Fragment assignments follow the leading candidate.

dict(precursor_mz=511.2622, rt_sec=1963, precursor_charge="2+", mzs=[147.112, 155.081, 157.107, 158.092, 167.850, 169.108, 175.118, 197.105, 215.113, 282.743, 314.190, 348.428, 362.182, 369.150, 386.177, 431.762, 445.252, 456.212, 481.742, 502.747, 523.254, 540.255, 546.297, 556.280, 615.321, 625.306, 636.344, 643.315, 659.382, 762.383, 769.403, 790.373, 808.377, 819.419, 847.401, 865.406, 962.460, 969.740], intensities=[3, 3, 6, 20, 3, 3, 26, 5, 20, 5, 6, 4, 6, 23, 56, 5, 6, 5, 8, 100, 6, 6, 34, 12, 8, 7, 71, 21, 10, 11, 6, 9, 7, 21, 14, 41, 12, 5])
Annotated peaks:
157.107 y1-H2O
158.092 y1-NH3
175.118 y1
197.105 b2-NH3
215.113 y2-NH3
362.182 y3-NH3
369.150 b4-NH3
386.177 b4
502.747 p-NH3++
523.254 y5
556.280 b6
615.321 a7
625.306 b7-H2O
636.344 y6
643.315 b7
762.383 a8
790.373 b8
847.401 b9
865.406 y9
Suggested sequence: RGGDLGSFGR (99%)
Modified residues: none
Calculated mass: 1020.5101 Da
Error: -0.2 ppm
Bonds covered: 7 of 9
From protein: Peptidyl-prolyl cis-trans isomerase Pin1 (PIN1, Q9SL42)
Location: 74-83
Protein's organism: Arabidopsis thaliana
Measured neutral mass: 1020.510 Da
Residues the ladder does not order: G2-D4

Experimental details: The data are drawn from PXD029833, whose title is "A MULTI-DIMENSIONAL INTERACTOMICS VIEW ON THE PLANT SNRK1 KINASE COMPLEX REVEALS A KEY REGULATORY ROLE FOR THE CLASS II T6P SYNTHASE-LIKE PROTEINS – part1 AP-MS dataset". The specimen is from Arabidopsis thaliana. The digesting enzyme was trypsin.